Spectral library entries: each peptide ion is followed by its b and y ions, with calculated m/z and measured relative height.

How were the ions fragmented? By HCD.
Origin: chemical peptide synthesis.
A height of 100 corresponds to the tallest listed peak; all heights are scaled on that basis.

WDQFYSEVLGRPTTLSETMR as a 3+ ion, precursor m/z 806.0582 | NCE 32
  175.119|11 y1
  302.114|15 b2
  306.159|1 y2
  407.207|7 y3
  430.172|16 b3
  518.261|2 y9^2
  577.241|3 b4
  596.311|3 y10^2
  623.282|3 y5
  624.822|26 y11^2
  681.364|21 y12^2
  730.898|30 y13^2
  736.366|2 y6
  795.419|22 y14^2
  837.413|2 y7
  838.935|72 y15^2
  920.467|100 y16^2
  938.461|1 y8
  994.001|67 y17^2
  1035.514|22 y9
  1058.031|41 y18^2
  1115.544|44 y19^2

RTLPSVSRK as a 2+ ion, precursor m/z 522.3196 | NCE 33
  147.113|15 y1
  258.156|7 b2
  337.203|8 y6^2
  371.240|12 b3
  449.267|100 b8^2
  555.325|13 b5
  654.393|19 b6
  673.399|42 y6
  741.425|14 b7
  786.483|19 y7
  887.531|32 y8
  897.526|6 b8

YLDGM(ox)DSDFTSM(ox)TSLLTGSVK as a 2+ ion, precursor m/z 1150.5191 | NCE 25
  147.113|7 y1
  390.235|53 y4
  491.282|82 y5
  604.366|64 y6
  711.265|40 b6
  717.451|16 y7
  798.297|9 b7
  804.483|13 y8
  905.530|42 y9
  913.324|33 b8
  926.421|11 y17^2
  954.932|42 y18^2
  1012.445|100 y19^2
  1052.566|13 y10
  1060.393|29 b9
  1068.987|24 y20^2
  1139.598|84 y11
  1161.440|16 b10
  1240.645|67 y12
  1387.714|56 y13
  1502.741|13 y14
  1589.773|33 y15
  1704.800|16 y16

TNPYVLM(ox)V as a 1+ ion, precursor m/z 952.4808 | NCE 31
  216.098|79 b2
  265.122|56 y2
  313.151|40 b3
  378.206|57 y3
  476.214|100 b4
  477.274|15 y4
  575.282|65 b5
  688.366|26 b6
  737.390|90 y6
  835.402|7 b7

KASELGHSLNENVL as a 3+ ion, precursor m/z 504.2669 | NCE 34
  132.102|80 y1
  200.139|13 b2
  231.170|13 y2
  287.171|2 b3
  345.213|2 y3
  362.193|5 b7^2
  405.709|20 b8^2
  416.214|11 b4
  462.251|15 b9^2
  463.241|2 y8^2
  519.272|65 b10^2
  529.298|9 b5
  548.293|7 y10^2
  583.794|91 b11^2
  586.320|4 b6
  640.815|100 b12^2
  690.349|15 b13^2
  723.378|9 b7
  810.410|5 b8
  923.495|11 b9
  1037.537|2 b10
  1166.580|2 b11

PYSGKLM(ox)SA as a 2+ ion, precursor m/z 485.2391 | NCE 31
  177.087|9 y2
  261.123|43 b2
  324.122|10 y3
  437.206|10 y4
  533.272|24 b5
  565.301|8 y5
  622.323|19 y6
  646.356|11 b6
  709.355|100 y7
  872.418|65 y8

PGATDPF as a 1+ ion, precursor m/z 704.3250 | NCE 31
  155.081|14 b2
  226.119|24 b3
  263.139|32 y2
  327.166|16 b4
  378.166|12 y3
  442.193|100 b5

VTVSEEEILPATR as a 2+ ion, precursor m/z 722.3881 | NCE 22
  175.119|2 y1
  201.123|9 b2
  276.167|2 y2
  300.192|2 b3
  347.204|2 y3
  387.224|5 b4
  444.257|100 y4
  516.266|5 b5
  557.341|39 y5
  572.796|2 y10^2
  622.330|12 y11^2
  645.309|5 b6
  670.425|18 y6
  672.854|4 y12^2
  774.352|9 b7
  799.467|18 y7
  887.436|13 b8
  928.510|20 y8
  1000.520|15 b9
  1057.552|9 y9
  1144.584|22 y10
  1243.653|7 y11

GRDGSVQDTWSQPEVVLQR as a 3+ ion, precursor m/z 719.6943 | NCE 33
  175.119|7 y1
  303.178|4 y2
  416.262|9 y3
  420.751|20 y7^2
  458.710|5 b9^2
  473.210|3 b5
  515.330|12 y4
  572.279|8 b6
  595.265|2 b11^2
  614.398|16 y5
  621.336|2 y10^2
  700.337|9 b7
  743.441|10 y6
  815.364|20 b8
  840.494|100 y7
  916.412|22 b9
  968.552|10 y8
  1055.584|19 y9
  1102.491|7 b10
  1189.523|5 b11
  1241.664|3 y10
  1317.582|7 b12

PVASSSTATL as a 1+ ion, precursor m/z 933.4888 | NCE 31
  197.128|63 b2
  233.150|10 y2
  268.166|100 b3
  355.198|60 b4
  442.230|31 b5
  529.262|19 b6
  630.309|17 b7
  701.346|22 b8
  802.394|20 b9

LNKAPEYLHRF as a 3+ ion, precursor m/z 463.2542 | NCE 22
  166.086|5 y1
  228.134|29 b2
  230.127|11 y3^2
  286.669|12 y4^2
  322.187|7 y2
  327.184|8 b6^2
  356.229|5 b3
  368.200|21 y5^2
  408.716|11 b7^2
  427.266|9 b4
  432.722|2 y6^2
  459.246|57 y3
  465.258|8 b8^2
  481.248|51 y7^2
  516.767|65 y8^2
  533.788|3 b9^2
  572.330|21 y4
  580.814|100 y9^2
  637.836|58 y10^2
  653.362|12 b6
  735.394|10 y5
  816.425|12 b7
  864.436|2 y6
  929.509|1 b8
  961.489|13 y7
  1032.526|4 y8